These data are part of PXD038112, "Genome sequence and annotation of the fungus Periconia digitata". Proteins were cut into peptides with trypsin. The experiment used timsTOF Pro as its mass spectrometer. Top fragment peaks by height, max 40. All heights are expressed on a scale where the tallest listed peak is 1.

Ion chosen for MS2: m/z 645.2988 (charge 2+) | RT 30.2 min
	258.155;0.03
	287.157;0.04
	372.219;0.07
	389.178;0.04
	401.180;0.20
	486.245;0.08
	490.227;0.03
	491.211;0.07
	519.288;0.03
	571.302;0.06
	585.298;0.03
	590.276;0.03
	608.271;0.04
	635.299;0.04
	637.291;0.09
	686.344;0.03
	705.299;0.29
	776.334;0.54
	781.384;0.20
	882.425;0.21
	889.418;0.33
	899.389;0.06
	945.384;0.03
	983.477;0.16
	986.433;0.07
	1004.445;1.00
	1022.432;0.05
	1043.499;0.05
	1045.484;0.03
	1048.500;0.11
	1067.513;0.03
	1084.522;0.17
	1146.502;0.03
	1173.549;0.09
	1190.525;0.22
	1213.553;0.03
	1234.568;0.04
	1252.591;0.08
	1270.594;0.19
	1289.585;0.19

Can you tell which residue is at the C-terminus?
Lysine (K)

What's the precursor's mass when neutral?
Neutral mass: 1288.583 Da; formula: (m/z − 1.00728) × 2.

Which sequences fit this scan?
- VWDLADVDGDGK (confident, 99%)

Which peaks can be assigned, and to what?
1004.445 -> y10; 776.334 -> y8; 889.418 -> y9; 705.299 -> y7; 1190.525 -> y11; 781.384 -> b7-H2O; 401.180 -> b3; 1289.585 -> prec; 986.433 -> y10-H2O; 491.211 -> y5; 258.155 -> a2; 585.298 -> b5; 590.276 -> y6
Looks chimeric with: GFTTTFDFPQK (2+, m/z 644.81): 372.219 -> y3; 519.288 -> y4; 882.425 -> y7; 983.477 -> y8; 1084.522 -> y9